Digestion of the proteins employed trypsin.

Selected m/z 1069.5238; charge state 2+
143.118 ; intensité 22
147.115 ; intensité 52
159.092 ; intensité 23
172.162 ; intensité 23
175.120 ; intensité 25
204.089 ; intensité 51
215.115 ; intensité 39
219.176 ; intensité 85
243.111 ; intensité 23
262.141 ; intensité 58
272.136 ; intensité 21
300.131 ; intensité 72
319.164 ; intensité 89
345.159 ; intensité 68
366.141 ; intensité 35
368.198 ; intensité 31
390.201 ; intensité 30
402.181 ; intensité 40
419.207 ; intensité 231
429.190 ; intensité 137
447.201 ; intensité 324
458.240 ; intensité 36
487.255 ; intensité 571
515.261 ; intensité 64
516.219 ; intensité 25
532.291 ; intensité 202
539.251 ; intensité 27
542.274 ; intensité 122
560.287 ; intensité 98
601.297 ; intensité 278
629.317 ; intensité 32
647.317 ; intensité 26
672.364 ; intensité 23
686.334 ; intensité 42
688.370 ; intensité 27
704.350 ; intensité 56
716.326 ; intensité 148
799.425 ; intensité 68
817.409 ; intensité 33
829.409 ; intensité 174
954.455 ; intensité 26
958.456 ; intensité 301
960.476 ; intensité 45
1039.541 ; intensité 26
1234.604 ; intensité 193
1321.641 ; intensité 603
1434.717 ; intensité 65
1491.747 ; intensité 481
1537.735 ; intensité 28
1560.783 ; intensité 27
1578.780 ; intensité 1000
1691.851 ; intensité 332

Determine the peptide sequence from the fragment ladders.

Precursor at m/z 1069.5238 and 2+, hence neutral mass 2137.033 Da.

From the C-terminus, the y series, with water plus one proton (19.018) as its origin:
y1 147.115: +128.097 = K
y2 262.141: +115.026 = a gap consistent with D
y3 319.164: +57.023 = G
y4 390.201: +71.037 = A
y5 487.255: +97.054 = P
y6 601.297: +114.042 = N
y7 716.326: +115.029 = D
y8 829.409: +113.083 = L/I
y9 958.456: +129.047 = E
y11 1234.604: +276.148 = maybe L/I + Y; order not shown
y12 1321.641: +87.037 = S
y13 1434.717: +113.076 = L/I
y14 1491.747: +57.030 = G
y15 1578.780: +87.033 = S
y16 1691.851: +113.071 = L/I
Beyond the last y ion, up to the whole peptide (MH+): 446.19 = a gap of unknown composition

b series, read from the N-terminus, starting from a proton (1.007):
b(n) 243.111: +242.104 = maybe N + Q; order not shown
b(n) 300.131: +57.020 = G
b(n) 447.201: +147.070 = F
b(n) 560.287: +113.086 = L/I
b(n) 647.317: +87.030 = S
b(n) 704.350: +57.033 = G

So far the sequence reads (242.104 Da)GFLSGLS(276.148 Da)ELDNPAG(115.026 Da)K, with masses in place of the unread parts. L is written for L/I.

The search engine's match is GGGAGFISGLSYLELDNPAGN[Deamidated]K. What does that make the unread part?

GGGA accounts for the 242.104 gap (calc. 242.102).
YL accounts for the 276.148 gap (calc. 276.147).
N[Deamidated] accounts for the 115.026 gap (calc. 115.027).
Total: 2137.033 Da calculated, 2137.033 Da from the precursor.

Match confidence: very strong
Annotation: 147.12 is y1, 262.14 is y2, 319.16 is y3, 390.20 is y4, 487.26 is y5, 601.30 is y6, 716.33 is y7, 829.41 is y8, 958.46 is y9, 1234.60 is y11, 1321.64 is y12, 1434.72 is y13, 1491.75 is y14, 1578.78 is y15, 1691.85 is y16, 243.11 is b4, 300.13 is b5, 447.20 is b6, 560.29 is b7, 647.32 is b8, 704.35 is b9, 1560.78 is y15-H2O, 429.19 is b6-H2O, 542.27 is b7-H2O, 686.33 is b9-H2O, 799.43 is b10-H2O, 215.12 is a4, 272.14 is a5, 419.21 is a6, 532.29 is a7